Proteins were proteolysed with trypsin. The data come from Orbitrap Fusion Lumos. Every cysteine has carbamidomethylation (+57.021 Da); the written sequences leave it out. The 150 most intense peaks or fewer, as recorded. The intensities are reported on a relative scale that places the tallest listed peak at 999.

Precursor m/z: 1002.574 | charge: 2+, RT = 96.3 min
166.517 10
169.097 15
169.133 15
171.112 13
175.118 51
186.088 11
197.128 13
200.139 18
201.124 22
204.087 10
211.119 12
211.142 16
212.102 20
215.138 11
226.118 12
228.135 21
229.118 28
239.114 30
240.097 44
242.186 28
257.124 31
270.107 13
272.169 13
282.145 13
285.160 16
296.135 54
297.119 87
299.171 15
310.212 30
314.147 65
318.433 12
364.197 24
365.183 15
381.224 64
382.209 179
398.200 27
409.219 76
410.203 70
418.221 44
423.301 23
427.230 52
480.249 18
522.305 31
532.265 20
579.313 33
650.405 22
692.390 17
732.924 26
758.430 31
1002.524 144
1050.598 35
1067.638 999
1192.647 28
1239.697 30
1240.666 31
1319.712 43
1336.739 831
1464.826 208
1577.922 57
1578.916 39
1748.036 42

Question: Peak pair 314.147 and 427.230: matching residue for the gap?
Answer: Subtraction gives 113.083, which matches the residue mass of leucine or isoleucine (L/I) (113.084).

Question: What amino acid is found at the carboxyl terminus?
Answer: That is arginine (R).

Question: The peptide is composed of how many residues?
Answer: It has 18 residues.

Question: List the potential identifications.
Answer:
* QQGIIKPGDPIVLLNGWR - 99%

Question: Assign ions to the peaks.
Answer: {"171.112": "int GI", "175.118": "y1", "186.088": "int QG", "200.139": "int LN-CO", "211.142": "int PI", "228.135": "int LN", "239.114": "b2-H2O", "240.097": "b2-NH3", "242.186": "int IK", "257.124": "b2", "270.107": "int PGD", "296.135": "b3-H2O", "297.119": "b3-NH3", "299.171": "int QGI", "310.212": "int PIV", "314.147": "b3", "409.219": "b4-H2O", "410.203": "b4-NH3", "418.221": "y3", "423.301": "int PIVL", "427.230": "b4", "480.249": "int PGDPI", "522.305": "b5-H2O", "532.265": "y4", "579.313": "int PGDPIV", "650.405": "b6-H2O", "732.924": "y13²⁺", "758.430": "y6", "1050.598": "y9-NH3", "1067.638": "y9", "1239.697": "y11", "1319.712": "y12-NH3", "1336.739": "y12", "1464.826": "y13", "1577.922": "y14", "1578.916": "y14 iso1", "1748.036": "y16"}

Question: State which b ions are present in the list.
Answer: b2, b3 and b4.

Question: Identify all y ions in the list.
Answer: y1, y3, y4, y6, y9, y11, y12, y13, y14 and y16.

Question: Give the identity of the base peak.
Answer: m/z 1067.638 is assigned as y9, that is, the last 9 residues (PIVLLNGWR), charge 1+.

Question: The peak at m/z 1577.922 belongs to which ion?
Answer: Ion: y14. m/z: 1577.922. Corresponds to the last 14 residues (IKPGDPIVLLNGWR), charge 1+.